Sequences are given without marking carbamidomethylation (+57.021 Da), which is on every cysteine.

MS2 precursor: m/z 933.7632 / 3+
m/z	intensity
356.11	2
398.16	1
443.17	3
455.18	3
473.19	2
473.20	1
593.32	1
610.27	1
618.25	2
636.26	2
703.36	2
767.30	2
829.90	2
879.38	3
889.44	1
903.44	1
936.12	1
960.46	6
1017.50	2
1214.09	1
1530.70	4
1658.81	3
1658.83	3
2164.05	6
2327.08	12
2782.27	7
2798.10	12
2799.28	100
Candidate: GGDGSVYMLNFKPETDQAWQDLAEK
Probability correct: 0.90
Calculated mass: 2798.2858 Da | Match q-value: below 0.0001
Fragment ions:
| m/z | ion |
|---|---|
| 443.17 | PETD internal |
| 455.18 | b6-H2O |
| 473.20 | b6 |
| 618.25 | b7-H2O |
| 636.26 | b7 |
| 703.36 | y6 |
| 767.30 | b8 |
| 829.90 | y14²⁺ |
| 889.44 | y7 |
| 903.44 | y15²⁺ |
| 960.46 | y16²⁺ |
| 1530.70 | y13 |
| 1658.81 | y14 |
| 2164.05 | y18 |
| 2327.08 | y19 |
| 2799.28 | p |

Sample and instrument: The digestion used trypsin.